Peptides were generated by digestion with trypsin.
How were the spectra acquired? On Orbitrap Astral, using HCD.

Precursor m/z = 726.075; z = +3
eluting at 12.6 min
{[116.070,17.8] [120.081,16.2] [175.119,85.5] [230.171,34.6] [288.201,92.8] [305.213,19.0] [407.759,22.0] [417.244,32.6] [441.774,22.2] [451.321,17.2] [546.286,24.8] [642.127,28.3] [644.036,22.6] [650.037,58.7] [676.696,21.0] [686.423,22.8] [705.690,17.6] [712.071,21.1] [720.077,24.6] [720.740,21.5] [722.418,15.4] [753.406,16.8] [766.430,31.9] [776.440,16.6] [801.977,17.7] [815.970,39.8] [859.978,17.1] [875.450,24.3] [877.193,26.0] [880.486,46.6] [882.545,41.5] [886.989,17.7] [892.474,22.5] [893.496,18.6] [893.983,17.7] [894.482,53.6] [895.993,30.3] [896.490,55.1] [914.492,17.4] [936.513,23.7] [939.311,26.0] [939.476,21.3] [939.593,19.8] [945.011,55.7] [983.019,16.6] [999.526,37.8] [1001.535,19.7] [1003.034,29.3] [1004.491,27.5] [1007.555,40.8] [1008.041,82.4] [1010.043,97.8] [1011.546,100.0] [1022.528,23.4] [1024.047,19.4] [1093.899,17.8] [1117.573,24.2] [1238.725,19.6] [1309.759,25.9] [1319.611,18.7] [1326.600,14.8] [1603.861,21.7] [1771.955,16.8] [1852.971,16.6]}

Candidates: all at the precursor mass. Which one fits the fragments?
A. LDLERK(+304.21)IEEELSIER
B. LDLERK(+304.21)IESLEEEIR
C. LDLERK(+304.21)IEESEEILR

The answer is B. The matched b and y ions number 6 for A, 10 for B and 6 for C.

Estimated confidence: 99%
Labelled peaks: y1 175.119 | y2 288.201 | y3 417.244 | y4 546.286 | y7 875.450 | y8 1004.491 | y9 1117.573 | y13+++ 650.037 | b11++ 815.970 | b12++ 880.486 | b13++ 945.011 | y10-H2O++ 766.430 | p-H2O+++ 720.077 | cleaved tag 305.213